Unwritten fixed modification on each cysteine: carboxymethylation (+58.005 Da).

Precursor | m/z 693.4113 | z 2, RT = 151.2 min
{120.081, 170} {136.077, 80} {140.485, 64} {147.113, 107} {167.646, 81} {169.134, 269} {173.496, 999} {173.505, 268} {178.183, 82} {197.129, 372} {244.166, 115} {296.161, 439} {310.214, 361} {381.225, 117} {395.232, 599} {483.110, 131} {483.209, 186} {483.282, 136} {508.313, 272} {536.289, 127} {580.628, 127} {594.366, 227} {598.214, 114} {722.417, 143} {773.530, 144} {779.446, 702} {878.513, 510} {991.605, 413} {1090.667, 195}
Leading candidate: [Formyl]-GIPVLVGLLDHPK
Probability correct: 90%
Precursor mass error: +0.2 ppm
Intensity explained: 64%
Bond coverage: 9 of 12
Protein match: Catenin delta-1 (CTNND1, O60716)
Protein's organism: Homo sapiens
Precursor neutral mass: 1384.808 Da
Stretches of unproven order: G1-I2, L8-D10
Labelled peaks: y1 = 147.113 | internal PV-CO = 169.134 | internal PV = 197.129 | y2 = 244.166 | b3 = 296.161 | internal IPV = 310.214 | y3 = 381.225 | b4 = 395.232 | b5 = 508.313 | y11++ = 594.366 | y6 = 722.417 | y7 = 779.446 | y8 = 878.513 | y9 = 991.605 | y10 = 1090.667

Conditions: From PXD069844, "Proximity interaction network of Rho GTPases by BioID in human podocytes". The sample was prepared from Homo sapiens. The sample was digested using trypsin. Recorded on Orbitrap Fusion.